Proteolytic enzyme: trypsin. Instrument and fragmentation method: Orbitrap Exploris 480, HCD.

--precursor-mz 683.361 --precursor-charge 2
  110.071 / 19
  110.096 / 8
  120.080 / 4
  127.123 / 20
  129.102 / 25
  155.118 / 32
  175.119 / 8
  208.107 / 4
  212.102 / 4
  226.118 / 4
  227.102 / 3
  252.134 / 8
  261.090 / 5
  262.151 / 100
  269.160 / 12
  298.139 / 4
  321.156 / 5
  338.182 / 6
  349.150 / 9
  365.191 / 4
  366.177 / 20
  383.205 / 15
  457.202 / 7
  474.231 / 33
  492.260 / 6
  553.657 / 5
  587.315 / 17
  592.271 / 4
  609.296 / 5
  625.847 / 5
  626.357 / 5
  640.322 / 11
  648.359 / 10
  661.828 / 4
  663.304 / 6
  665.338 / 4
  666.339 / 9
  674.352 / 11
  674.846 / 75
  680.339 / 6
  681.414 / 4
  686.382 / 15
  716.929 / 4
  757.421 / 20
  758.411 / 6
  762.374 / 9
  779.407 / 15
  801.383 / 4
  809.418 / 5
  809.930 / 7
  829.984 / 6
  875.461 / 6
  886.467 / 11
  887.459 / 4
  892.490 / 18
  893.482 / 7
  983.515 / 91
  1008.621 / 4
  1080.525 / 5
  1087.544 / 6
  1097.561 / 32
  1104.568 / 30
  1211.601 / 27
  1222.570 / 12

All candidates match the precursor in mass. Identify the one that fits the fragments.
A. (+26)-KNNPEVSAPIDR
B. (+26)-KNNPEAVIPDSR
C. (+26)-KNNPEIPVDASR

B
Match counts for b and y ions: 11 for A, 19 for B and 13 for C.

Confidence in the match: probable
Interpreted peaks: 127.123 -> a1; 155.118 -> b1; 175.119 -> y1; 212.102 -> internal-NP; 227.102 -> internal-PE; 252.134 -> b2-NH3; 262.151 -> y2; 269.160 -> b2; 298.139 -> internal-PEA; 365.191 -> b3-H2O; 366.177 -> b3-NH3; 383.205 -> b3; 457.202 -> y4-NH3; 474.231 -> y4; 492.260 -> y9^2; 587.315 -> y5; 592.271 -> b5-NH3; 609.296 -> b5; 663.304 -> b6-NH3; 674.352 -> parent-H2O^2; 674.846 -> parent-NH3^2; 680.339 -> b6; 686.382 -> y6; 757.421 -> y7; 762.374 -> b7-NH3; 779.407 -> b7; 875.461 -> b8-NH3; 886.467 -> y8; 892.490 -> b8; 983.515 -> y9; 1080.525 -> y10-NH3; 1087.544 -> b10-NH3; 1097.561 -> y10; 1104.568 -> b10; 1211.601 -> y11